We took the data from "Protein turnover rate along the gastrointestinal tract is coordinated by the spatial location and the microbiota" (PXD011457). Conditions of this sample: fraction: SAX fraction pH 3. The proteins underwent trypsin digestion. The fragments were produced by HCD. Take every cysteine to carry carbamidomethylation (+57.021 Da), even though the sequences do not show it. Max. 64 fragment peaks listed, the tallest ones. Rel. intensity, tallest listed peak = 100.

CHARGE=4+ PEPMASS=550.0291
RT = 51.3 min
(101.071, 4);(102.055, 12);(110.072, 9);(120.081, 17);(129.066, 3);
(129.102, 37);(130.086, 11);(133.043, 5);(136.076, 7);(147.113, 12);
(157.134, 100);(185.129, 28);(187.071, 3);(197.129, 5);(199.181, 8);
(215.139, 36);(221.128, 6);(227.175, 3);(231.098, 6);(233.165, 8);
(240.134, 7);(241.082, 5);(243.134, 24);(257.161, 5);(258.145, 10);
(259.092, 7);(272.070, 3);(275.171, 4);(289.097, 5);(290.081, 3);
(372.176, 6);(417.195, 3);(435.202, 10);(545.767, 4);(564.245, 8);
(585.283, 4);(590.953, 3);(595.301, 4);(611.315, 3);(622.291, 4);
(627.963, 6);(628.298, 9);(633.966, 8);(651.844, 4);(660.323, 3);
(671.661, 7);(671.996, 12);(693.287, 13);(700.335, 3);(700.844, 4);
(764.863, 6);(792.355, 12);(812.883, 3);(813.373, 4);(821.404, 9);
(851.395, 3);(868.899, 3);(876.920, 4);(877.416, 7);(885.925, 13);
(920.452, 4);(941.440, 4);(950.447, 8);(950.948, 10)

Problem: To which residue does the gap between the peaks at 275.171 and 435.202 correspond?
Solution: It works out to 160.031, which fits cysteine (C) with carbamidomethylation (residue mass 160.031).

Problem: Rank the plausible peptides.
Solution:
1. ALLEEIERHGEKVEECQK | firm, 99%

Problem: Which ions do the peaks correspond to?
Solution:
101.071  immonium Q
102.055  immonium E
110.072  immonium H
129.102  y1-H2O+
130.086  y1-NH3+
133.043  immonium C(cam)
147.113  y1+
157.134  a2+
185.129  b2+
187.071  internal GE
199.181  internal LL-CO
215.139  internal LE-CO
227.175  internal LL
231.098  internal EE-CO
241.082  internal EE-H2O
243.134  internal LE
257.161  y2-H2O+
258.145  y2-NH3+
259.092  internal EE
272.070  internal EC-H2O
275.171  y2+
289.097  internal CQ
290.081  internal EC
372.176  internal LEE
435.202  y3+
545.767  precursor-NH3++++
564.245  y4+
590.953  y14+++
622.291  y10++
633.966  y15+++
671.661  y16+++
671.996  y16+++ 13C
693.287  y5+
700.335  y11++
764.863  y12++
792.355  y6+
812.883  y13-NH3++
821.404  y13++
876.920  y14-H2O++
877.416  y14-NH3++
885.925  y14++
920.452  y7+
941.440  y15-H2O++
950.447  y15++
950.948  y15++ 13C

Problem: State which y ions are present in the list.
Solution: y1, y2, y3, y4, y5, y6, y7, y10, y11, y12, y13, y14, y15 and y16.

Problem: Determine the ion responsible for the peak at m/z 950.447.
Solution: That peak, m/z 950.447, is y15++: the last 15 residues (EEIERHGEKVEECQK), charge 2+.

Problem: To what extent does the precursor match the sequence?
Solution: Compared with the calculated m/z (550.0284), the error amounts to +1.3 ppm.